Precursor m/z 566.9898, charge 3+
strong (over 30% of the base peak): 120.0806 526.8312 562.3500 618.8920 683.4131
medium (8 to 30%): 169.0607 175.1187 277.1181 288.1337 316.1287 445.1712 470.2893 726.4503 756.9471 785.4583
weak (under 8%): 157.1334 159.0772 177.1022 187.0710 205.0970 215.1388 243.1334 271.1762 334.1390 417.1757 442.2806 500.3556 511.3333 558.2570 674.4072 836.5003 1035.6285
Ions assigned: 175.1187 is y1 +R; 500.3556 is y4 +VII; 726.4503 is y6 +PE; 470.2893 is y8²⁺ +GR; 526.8312 is y9²⁺ +L; 562.3500 is y10²⁺ +A; 618.8920 is y11²⁺ +L; 683.4131 is y12²⁺ +E; 756.9471 is y13²⁺ +F; 785.4583 is y14²⁺ +G; 187.0710 is b2 +EG; 334.1390 is b3 +F; 271.1762 is y2-NH3; 1035.6285 is y9-NH3; 674.4072 is y12-H2O²⁺; 169.0607 is b2-H2O; 316.1287 is b3-H2O; 445.1712 is b4-H2O; 558.2570 is b5-H2O; 159.0772 is a2; 177.1022 is GF-CO internal; 205.0970 is GF internal; 215.1388 is EL-CO internal; 243.1334 is EL internal; 277.1181 is FE internal; 120.0806 is F immonium
Likeliest peptide: EGFELALGRPEVIIR [high]
PTMs: none
Cleavages seen: 10 of 14
Precursor neutral mass: 1697.948 Da
Residues the ladder does not order: G8-R9, P10-E11, V12-I14

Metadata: Recorded for this sample: material: biological traces on historical clothing; extract: SDS-PAGE single band, trypsin digest. Peptides were generated by digestion with trypsin. Acquisition was done on Orbitrap Astral.